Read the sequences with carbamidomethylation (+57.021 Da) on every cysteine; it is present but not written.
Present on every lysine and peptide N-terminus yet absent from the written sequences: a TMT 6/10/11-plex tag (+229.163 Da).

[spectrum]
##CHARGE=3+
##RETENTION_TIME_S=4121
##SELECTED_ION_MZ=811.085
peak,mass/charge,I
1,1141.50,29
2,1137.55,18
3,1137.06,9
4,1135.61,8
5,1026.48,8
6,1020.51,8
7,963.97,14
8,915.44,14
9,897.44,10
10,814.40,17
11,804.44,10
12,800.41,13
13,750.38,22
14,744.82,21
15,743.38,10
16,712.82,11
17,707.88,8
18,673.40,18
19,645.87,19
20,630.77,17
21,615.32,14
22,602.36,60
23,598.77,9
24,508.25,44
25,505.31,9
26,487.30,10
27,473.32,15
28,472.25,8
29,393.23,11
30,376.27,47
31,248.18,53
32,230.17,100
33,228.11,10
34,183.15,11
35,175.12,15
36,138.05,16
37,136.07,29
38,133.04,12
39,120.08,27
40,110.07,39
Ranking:
  YDIEFEDKEMAPEK (prob. 99%)
Backbone bonds with an ion: 11 of 13
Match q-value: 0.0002
Protein match: Neural cell adhesion molecule L1 (L1cam, P11627)
Neutral mass: 2430.233 Da
Interpreted peaks: immonium F 120.08 | immonium Y 136.07 | tag ion 230.17 | y1 376.27 | b1 393.23 | y2-H2O 487.30 | y2 505.31 | b2 508.25 | y3 602.36 | y7++ 645.87 | y4 673.40 | b4 750.38 | y5 804.44 | b9++ 814.40 | b5 897.44 | b11++ 915.44 | b12++ 963.97 | b6 1026.48 | b7 1141.50

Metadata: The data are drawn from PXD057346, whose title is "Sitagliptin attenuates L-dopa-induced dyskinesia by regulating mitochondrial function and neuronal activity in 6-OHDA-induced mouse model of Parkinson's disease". The sample derives from Mus musculus. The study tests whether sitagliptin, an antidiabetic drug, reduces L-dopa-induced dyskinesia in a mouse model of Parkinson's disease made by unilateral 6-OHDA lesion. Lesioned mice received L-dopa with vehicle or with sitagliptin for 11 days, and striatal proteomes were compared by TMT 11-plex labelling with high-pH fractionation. Experimental condition: run type: fraction series; material: striatum; mixed conditions: vehicle + L-dopa and sitagliptin + L-dopa; fraction: fraction 07. Protease for the digest: trypsin. MS/MS on Orbitrap Exploris 240, fragmentation by HCD.